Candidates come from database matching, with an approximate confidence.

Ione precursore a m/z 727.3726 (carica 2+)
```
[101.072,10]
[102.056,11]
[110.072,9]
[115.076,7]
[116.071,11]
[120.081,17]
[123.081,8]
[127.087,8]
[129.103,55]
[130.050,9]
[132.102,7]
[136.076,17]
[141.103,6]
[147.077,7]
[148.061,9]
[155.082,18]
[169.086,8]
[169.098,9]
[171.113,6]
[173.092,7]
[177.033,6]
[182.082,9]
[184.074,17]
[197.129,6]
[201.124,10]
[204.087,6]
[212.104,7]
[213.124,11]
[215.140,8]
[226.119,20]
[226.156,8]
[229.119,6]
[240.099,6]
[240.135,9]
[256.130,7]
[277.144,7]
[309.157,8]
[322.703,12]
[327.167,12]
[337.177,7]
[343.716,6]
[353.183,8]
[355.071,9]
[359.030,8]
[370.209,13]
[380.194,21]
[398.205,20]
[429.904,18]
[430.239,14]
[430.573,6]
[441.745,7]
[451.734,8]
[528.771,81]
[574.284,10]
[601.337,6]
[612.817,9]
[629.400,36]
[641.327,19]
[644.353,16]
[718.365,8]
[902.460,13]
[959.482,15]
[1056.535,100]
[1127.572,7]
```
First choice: ATGPAPGPSVDRETV
Confidence: confident
Other possibilities: -
Chemical formula: C61H100N18O23
Theoretical neutral mass: 1452.7209 Da
Precursor mass error: +6.7 ppm
Share of listed intensity explained: 48%
Bond coverage: 6 of 14
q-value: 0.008
Observed mass: 1452.731 Da
Order not fixed by the main ion series: A1-T2, P8-V15
Labelled peaks: Imm-E = 102.056; int(PA-CO) = 141.103; b2-H2O = 155.082; int(PA) = 169.098; b2 = 173.092; y2-H2O = 201.124; b3-H2O = 212.104; int(GPA) = 226.119; int(TGP) = 256.130; b4-H2O = 309.157; b4 = 327.167; a5 = 370.209; b5-H2O = 380.194; b5 = 398.205; y8^2+ = 451.734; y10^2+ = 528.771; y12^2+ = 612.817; y13^2+ = 641.327; y8 = 902.460; y9 = 959.482; y10 = 1056.535; y11 = 1127.572

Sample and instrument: Material from Mus musculus was analysed. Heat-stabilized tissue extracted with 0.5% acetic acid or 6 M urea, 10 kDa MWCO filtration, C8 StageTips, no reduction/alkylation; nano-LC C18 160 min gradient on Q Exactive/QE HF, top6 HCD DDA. Conditions of this sample: material: brain; strain: C57BL/KS; genotype: Lepr db/+; health: lean control; time: age 15 weeks. A protease was not used on the sample before the peptides were measured. The method of fragmentation was HCD.